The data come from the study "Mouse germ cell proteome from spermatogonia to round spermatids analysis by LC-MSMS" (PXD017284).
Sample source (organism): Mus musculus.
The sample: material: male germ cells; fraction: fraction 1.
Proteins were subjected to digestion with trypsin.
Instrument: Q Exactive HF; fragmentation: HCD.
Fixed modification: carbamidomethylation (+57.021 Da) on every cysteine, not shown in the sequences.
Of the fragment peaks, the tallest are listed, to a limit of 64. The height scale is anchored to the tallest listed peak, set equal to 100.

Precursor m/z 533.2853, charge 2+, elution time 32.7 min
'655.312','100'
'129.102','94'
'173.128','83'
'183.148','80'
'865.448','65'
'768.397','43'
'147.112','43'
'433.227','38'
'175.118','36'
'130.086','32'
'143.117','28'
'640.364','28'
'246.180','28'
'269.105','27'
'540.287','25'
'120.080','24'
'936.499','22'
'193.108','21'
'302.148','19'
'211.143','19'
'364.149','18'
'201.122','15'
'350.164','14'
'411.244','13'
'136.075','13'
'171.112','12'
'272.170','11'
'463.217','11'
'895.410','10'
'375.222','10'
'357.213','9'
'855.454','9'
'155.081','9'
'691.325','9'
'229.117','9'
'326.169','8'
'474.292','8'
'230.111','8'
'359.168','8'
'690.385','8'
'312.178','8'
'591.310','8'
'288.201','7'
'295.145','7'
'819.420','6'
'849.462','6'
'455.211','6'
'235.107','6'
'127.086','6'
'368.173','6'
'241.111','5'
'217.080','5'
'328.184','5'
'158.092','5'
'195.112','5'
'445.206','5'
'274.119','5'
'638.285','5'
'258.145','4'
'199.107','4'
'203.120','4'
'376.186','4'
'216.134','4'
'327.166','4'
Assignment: SLPIDEVHR
Probability correct: 99%
Not ruled out: nothing close
Theoretical neutral mass: 1064.5615 Da
Error: -5.1 ppm
Explained intensity: 38%
Protein match: DNA-directed RNA polymerase I subunit RPA49 (Polr1e, Q8K202)
Precursor neutral mass: 1064.556 Da
Marked peaks: {"175.118": "y_1", "312.178": "y_2", "411.244": "y_3", "540.287": "y_4", "655.312": "y_5", "768.397": "y_6", "865.448": "y_7", "433.227": "y_7²⁺", "201.122": "b_2", "158.092": "y_1-NH3", "638.285": "y_5-NH3", "376.186": "y_6-NH3²⁺", "173.128": "a_2", "326.169": "internal PID", "455.211": "internal PIDE"}
Further peaks fit a co-eluting peptide: KSEFVVEVK (2+), giving y_1 147.112, b_2 216.134, y_2 246.180, y_3 375.222, y_4 474.292, b_5 591.310, b_7 819.420, y_7 849.462, y_8 936.499